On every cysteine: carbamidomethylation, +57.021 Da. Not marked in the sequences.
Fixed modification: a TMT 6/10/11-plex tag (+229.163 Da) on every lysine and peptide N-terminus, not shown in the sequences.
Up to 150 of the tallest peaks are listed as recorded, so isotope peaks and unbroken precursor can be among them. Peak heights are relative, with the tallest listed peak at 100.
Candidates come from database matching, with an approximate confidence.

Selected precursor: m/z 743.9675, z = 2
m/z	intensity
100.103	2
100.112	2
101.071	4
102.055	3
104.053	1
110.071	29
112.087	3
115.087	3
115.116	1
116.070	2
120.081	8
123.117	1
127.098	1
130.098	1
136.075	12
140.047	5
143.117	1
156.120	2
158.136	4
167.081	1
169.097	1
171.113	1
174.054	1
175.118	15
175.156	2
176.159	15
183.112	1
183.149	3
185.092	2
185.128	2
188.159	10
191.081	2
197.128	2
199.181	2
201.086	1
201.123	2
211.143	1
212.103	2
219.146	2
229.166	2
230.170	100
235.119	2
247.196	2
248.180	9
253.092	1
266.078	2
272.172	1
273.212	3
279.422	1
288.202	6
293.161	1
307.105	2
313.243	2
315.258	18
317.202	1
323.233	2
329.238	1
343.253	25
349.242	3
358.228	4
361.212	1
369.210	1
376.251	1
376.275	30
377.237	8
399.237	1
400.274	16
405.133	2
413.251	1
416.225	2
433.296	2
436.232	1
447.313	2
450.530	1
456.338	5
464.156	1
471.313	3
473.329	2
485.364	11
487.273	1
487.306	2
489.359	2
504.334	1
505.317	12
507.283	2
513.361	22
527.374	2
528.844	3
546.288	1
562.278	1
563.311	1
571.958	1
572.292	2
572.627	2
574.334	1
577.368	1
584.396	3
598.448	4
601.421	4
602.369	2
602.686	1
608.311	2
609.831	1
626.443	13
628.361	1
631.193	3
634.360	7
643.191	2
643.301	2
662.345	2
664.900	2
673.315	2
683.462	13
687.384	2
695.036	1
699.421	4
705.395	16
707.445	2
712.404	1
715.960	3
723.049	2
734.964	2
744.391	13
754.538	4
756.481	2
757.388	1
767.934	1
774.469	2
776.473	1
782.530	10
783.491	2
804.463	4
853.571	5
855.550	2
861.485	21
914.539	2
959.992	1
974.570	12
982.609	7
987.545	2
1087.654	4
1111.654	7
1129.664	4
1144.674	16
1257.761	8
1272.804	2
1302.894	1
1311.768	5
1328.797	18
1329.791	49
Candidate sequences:
#1 LGLLGVAEEK, probability 99%
Chemical formula: C62[13C]8H121N13[15N]2O19; Calculated mass: 1485.9172 Da; Protein match: Amine oxidase domain-containing protein (NEMVEDRAFT_v1g215325, A7SPB3); Location: 427-436; Taxon: Nematostella vectensis; Neutral mass: 1485.920 Da
Peak annotations: 230.170 = intact tag, 376.275 = y1, 343.253 = b1, 513.361 = b3, 861.485 = y6, 315.258 = a1, 400.274 = b2, 705.395 = y4, 1144.674 = y9, 683.462 = b5, 626.443 = b4, 974.570 = y7, 505.317 = y2, 485.364 = a3, 782.530 = b6, 982.609 = b8, 1111.654 = b9, 634.360 = y3, 853.571 = b7, 754.538 = a6, 804.463 = y5, 598.448 = a4, 1087.654 = y8, 102.055 = imm(E), 734.964 = p-H2O++, 687.384 = y4-H2O, 487.306 = y2-H2O

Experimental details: Source organism: Nematostella vectensis. Proteolysis: trypsin. The peptides were measured on Q Exactive.